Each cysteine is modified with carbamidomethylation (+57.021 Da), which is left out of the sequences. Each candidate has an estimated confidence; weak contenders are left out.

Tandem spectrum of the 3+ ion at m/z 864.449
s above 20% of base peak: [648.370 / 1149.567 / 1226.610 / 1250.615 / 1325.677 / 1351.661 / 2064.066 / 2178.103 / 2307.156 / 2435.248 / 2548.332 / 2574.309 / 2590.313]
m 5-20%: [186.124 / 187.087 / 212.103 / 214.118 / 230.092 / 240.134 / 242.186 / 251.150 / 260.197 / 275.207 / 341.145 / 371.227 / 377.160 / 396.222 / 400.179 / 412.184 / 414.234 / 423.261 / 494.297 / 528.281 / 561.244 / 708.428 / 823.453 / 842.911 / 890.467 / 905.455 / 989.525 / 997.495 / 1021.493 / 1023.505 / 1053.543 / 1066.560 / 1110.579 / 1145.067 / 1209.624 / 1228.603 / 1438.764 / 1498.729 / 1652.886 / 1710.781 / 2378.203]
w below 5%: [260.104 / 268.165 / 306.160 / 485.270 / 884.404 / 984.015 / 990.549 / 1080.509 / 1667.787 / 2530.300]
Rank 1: (+43.01)-IKENPNEATLLVCDKDTLAYLK (confidence 0.70) / IK(+43.01)ENPNEATLLVCDKDTLAYLK (confidence 0.15)
Same sequence; the site is what is uncertain.
Protein: PDZ domain-containing protein (NEMVEDRAFT_v1g29735, A7S1S4) | Location: 63-84 | Organism: Nematostella vectensis | Measured neutral mass: 2590.325 Da
Matched peaks, assuming the first: 212.10 internal NP, 242.19 y2-H2O+, 260.10 internal VC, 260.20 y2+, 268.17 b2-NH3+, 341.15 internal ENP, 396.22 b3-H2O+, 412.18 internal PNEA, 414.23 b3+, 423.26 y3+, 494.30 y4+, 528.28 b4+, 708.43 y6+, 823.45 y7+, 984.02 y17++, 1145.07 y20-H2O++, 1209.62 y21-NH3++, 1226.61 y10+, 1325.68 y11+, 1438.76 y12+, 1652.89 y14+, 2064.07 y18+, 2178.10 y19+, 2307.16 y20+, 2435.25 y21+

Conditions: Species: Nematostella vectensis. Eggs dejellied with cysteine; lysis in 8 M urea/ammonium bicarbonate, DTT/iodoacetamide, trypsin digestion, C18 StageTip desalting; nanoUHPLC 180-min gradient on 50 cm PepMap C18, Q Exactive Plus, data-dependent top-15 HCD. Protease used: trypsin. The software merged each recognised isotope cluster into one peak at charge 1.